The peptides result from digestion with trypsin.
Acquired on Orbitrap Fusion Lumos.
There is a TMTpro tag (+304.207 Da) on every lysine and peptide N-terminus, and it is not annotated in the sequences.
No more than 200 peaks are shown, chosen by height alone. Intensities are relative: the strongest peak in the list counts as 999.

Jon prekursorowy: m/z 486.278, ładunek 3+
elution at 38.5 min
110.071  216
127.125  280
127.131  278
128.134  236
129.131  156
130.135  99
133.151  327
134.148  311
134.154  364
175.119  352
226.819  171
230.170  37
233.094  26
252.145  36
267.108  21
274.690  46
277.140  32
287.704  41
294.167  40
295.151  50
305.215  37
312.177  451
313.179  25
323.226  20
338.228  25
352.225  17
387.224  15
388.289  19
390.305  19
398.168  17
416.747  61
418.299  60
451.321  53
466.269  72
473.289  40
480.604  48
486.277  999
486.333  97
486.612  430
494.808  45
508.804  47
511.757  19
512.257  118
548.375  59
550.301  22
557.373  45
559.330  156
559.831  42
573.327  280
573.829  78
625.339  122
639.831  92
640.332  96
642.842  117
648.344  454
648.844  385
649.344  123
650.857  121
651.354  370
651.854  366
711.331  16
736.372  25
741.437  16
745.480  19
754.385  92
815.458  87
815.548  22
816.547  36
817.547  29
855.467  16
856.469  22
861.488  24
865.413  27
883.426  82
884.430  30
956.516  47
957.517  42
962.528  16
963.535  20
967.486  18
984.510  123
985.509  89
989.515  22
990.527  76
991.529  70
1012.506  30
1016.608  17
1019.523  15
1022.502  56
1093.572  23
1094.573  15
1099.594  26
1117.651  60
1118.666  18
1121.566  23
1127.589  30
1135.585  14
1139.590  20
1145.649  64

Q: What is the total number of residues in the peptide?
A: It contains 9 residues.

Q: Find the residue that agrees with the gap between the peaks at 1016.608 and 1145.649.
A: Subtraction gives 129.041, which matches the residue mass of glutamate (E) (129.043).

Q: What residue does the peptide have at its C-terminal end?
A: Residue: arginine (R).

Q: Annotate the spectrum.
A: imm(H) = 110.071, tag reporter = 127.125, tag reporter = 127.131, tag reporter = 128.134, tag reporter = 129.131, tag reporter = 130.135, tag reporter = 133.151, tag reporter = 134.148, tag reporter = 134.154, y1 = 175.119, int(EH) = 267.108, b2 2+ = 287.704, y2-H2O = 294.167, y2-NH3 = 295.151, whole tag = 305.215, y2 = 312.177, y2 iso1 = 313.179, b3 2+ = 352.225, a1 = 390.305, b4 2+ = 416.747, b1 = 418.299, b5 2+ = 473.289, precursor-NH3 3+ = 480.604, precursor 3+ = 486.277, precursor 3+ iso1 = 486.612, b6 2+ = 508.804, y8-NH3 2+ = 511.757, y4 = 512.257, b2-NH3 = 557.373, b7 2+ = 573.327, b7 2+ iso1 = 573.829, y5 = 625.339, y6-H2O = 736.372, y6 = 754.385, b4-NH3 = 815.458, y7-H2O = 865.413, y7 = 883.426, y7 iso1 = 884.430, b6 = 1016.608, y8-NH3 = 1022.502, a7 = 1117.651, b7 = 1145.649

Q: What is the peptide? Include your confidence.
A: LREELAEHR
Estimated confidence: high

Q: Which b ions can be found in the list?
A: b1, b2, b3, b4, b5, b6 and b7.

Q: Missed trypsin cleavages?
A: The missed-cleavage count is 1, with no cut after R2.

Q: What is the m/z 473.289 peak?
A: Peak m/z 473.289 -> b5 2+: the first 5 residues (LREEL), charge 2+.

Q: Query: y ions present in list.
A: y1, y2, y4, y5, y6 and y7.